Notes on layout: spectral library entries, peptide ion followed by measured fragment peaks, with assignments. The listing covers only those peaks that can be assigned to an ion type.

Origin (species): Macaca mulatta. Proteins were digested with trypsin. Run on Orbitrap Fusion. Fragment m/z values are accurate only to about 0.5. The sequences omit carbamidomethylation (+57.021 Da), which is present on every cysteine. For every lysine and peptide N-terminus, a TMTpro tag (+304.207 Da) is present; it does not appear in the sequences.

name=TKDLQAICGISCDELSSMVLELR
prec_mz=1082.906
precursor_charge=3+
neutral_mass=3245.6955
n	mz	norm. int.	label
1	477.44	0.14	b3^2
2	530.34	0.18	y4
3	533.84	0.17	b4^2
4	597.76	0.18	b5^2
5	633.34	0.40	b6^2
6	689.88	0.50	b7^2
7	769.92	0.16	y13^2 or b8^2
8	798.44	0.30	b9^2
9	847.57	0.25	y7
10	855.05	0.75	y15^2 or b10^2
11	934.52	0.36	y8
12	935.52	0.24	y8 M+1
13	1035.97	0.25	b13^2
14	1047.68	0.15	y9
15	1101.04	0.16	b14^2
16	1176.74	0.25	y10
17	1291.72	0.17	y11
18	1292.67	0.16	y11 M+1
19	1359.17	0.19	b19^2
20	1378.88	0.25	b7
21	1451.63	0.24	y12
22	1452.55	0.20	y12 M+1
23	1480.72	0.17	b21^2
24	1538.70	1.00	y13
25	1539.73	0.52	y13 M+1
26	1708.88	0.38	y15
27	1868.91	0.19	y16
28	1869.88	0.19	y16 M+1
Confidence in the match: secure, 99%

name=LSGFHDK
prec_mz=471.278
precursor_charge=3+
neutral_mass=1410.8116
n	mz	norm. int.	label
1	423.69	0.47	b5^2
2	451.34	0.40	y1
3	452.20	0.07	y1 M+1
4	465.63	0.28	prec-18^3
5	481.27	0.34	b6^2
6	562.37	0.18	b3
7	563.30	0.04	b3 M+1
8	566.34	1.00	y2
9	703.38	0.09	y3
10	709.38	0.85	b4
11	710.37	0.34	b4 M+1
Confidence in the match: probable, 95%

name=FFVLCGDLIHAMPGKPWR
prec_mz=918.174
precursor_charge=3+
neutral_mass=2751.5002
n	mz	norm. int.	label
1	692.41	0.23	y9^2
2	753.92	0.32	b10^2
3	789.37	0.55	b11^2
4	805.48	0.44	y11^2
5	811.55	0.30	b4
6	854.84	0.45	b12^2
7	1027.62	0.26	y6-17
8	1028.00	0.34	y15^2
9	1044.64	1.00	y6
10	1045.67	0.55	y6 M+1
11	1143.65	0.40	b7
12	1144.63	0.28	b7 M+1
13	1151.15	0.19	y17^2
14	1175.71	0.41	y7
15	1176.73	0.18	y7 M+1
16	1246.77	0.33	y8
17	1369.78	0.39	b9
18	1383.76	0.30	y9
Confidence in the match: secure, 99%